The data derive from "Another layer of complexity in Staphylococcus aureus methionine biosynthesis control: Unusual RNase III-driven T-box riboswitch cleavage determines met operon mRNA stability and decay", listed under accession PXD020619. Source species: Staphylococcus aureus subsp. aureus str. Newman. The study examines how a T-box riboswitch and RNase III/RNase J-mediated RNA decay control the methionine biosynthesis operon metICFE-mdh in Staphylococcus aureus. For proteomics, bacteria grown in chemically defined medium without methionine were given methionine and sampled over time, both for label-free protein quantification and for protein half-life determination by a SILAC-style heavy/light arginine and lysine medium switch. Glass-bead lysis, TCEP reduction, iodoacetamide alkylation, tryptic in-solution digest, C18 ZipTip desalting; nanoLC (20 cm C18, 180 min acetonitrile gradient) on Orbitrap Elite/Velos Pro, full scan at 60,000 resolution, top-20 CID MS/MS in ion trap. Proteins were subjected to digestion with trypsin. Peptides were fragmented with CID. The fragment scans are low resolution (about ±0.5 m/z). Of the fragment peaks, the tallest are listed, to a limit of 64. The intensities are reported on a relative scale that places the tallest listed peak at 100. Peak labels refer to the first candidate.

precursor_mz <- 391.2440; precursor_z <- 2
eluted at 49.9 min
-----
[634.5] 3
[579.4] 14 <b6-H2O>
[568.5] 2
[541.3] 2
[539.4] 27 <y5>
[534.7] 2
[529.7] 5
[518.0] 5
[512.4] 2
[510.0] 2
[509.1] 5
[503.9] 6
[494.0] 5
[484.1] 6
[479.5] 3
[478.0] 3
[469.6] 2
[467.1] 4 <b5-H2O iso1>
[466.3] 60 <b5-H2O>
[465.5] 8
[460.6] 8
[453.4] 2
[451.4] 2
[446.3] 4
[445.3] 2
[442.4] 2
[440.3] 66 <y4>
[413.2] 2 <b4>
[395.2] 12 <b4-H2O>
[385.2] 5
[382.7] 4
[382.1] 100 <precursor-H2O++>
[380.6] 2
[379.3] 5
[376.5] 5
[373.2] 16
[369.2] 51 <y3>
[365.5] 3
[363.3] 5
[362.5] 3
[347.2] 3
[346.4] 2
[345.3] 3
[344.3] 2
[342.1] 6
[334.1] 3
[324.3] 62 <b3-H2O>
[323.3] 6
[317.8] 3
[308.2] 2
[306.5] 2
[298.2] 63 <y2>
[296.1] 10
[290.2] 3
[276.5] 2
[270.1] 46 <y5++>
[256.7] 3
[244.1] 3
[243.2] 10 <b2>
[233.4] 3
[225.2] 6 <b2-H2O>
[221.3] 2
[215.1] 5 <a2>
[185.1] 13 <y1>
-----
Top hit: EIVAALR(+10.01)
Match confidence: 0.99
Modified residues: a heavy SILAC label on R7
Molecular formula: C28[13C]6H62N6[15N]4O10
Precursor error: +0.2 ppm
Bond coverage: 5 of 6
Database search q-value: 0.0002
Protein: 2,3,4,5-tetrahydropyridine-2,6-dicarboxylate N-acetyltransferase (dapH, A6QGU8)
Position in protein: 229-235
Protein's organism: Staphylococcus aureus